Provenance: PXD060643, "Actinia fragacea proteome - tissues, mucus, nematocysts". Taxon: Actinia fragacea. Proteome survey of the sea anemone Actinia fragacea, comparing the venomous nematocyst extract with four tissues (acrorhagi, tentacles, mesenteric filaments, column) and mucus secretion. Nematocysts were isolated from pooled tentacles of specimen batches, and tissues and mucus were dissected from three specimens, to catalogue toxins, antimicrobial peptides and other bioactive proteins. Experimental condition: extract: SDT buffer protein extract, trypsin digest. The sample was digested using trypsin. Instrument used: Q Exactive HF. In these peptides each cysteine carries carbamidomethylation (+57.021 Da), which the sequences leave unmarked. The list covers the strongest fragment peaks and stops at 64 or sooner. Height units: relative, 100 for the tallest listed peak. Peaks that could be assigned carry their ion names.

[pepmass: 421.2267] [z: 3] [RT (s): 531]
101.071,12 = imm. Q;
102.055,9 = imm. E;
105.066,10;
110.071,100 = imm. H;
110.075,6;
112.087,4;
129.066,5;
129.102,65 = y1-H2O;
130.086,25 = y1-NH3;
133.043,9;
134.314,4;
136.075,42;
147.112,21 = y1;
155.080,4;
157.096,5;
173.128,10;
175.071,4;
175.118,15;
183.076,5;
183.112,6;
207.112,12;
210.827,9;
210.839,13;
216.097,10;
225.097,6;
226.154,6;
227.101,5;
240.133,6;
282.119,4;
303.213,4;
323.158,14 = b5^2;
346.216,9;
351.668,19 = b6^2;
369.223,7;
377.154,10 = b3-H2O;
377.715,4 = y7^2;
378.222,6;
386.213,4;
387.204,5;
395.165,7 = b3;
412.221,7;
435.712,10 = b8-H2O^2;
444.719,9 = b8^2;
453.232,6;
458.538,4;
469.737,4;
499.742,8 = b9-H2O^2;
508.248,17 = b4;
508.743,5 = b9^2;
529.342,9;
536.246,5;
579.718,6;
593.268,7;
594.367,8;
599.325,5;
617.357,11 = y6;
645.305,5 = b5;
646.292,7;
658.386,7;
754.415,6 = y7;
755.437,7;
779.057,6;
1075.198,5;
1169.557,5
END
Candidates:
1. HQEIHGVSQVK	99%
Modified residues: none | Chemical formula: C54H88N18O17 | Theoretical neutral mass: 1260.6575 Da | Error: +0.6 ppm | Intensity explained: 52% | Bonds covered: 7 of 10 | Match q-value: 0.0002 | Order not shown by the fragments: H1-E3, V7-S8